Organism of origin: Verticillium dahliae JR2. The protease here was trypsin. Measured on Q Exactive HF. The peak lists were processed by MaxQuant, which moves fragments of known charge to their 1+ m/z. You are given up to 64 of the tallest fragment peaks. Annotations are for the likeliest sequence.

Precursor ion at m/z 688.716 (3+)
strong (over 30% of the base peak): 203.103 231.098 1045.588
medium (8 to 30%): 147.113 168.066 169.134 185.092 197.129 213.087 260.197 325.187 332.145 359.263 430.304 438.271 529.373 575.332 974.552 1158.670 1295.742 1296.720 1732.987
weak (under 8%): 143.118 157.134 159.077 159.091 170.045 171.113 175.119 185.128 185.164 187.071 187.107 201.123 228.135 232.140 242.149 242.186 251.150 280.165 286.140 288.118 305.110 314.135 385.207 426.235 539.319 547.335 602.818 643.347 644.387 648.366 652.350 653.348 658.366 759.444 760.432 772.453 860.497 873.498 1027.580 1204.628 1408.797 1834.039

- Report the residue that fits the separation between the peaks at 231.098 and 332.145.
  The spacing of 101.047 matches threonine (T), whose residue mass is 101.048.

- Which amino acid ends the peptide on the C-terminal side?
  K = lysine.

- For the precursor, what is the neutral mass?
  Taking the proton mass 1.00728 off the m/z and then multiplying by 3 gives 2063.126 Da.

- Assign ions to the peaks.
  147.11	y1 +K
260.20	y2 +L
359.26	y3 +V
430.30	y4 +A
529.37	y5 +V
644.39	y6 +D
772.45	y7 +Q
873.50	y8 +T
974.55	y9 +T
1045.59	y10 +A
1158.67	y11 +L
1295.74	y12 +H
648.37	y12^2
1408.80	y13 +L
1732.99	y16 +PVQ
1834.04	y17 +T
231.10	b2 +TE
332.15	b3 +T
242.19	y2-H2O
1027.58	y10-H2O
760.43	y14-NH3^2
213.09	b2-H2O
314.14	b3-H2O
203.10	a2
143.12	internal-VA-CO
157.13	internal-LA-CO
169.13	internal-PV-CO
171.11	internal-VA
185.13	internal-LA
197.13	internal-PV
228.14	internal-VQ
242.15	internal-QL
251.15	internal-LH
286.14	internal-DVA
325.19	internal-PVQ
385.21	internal-DVAV
426.24	internal-TPVQ
438.27	internal-PVQL
575.33	internal-PVQLH

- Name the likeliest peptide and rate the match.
  TETPVQLHLATTQDVAVLK
P(correct): 99%

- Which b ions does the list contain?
  b2 and b3.

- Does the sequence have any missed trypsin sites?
  No.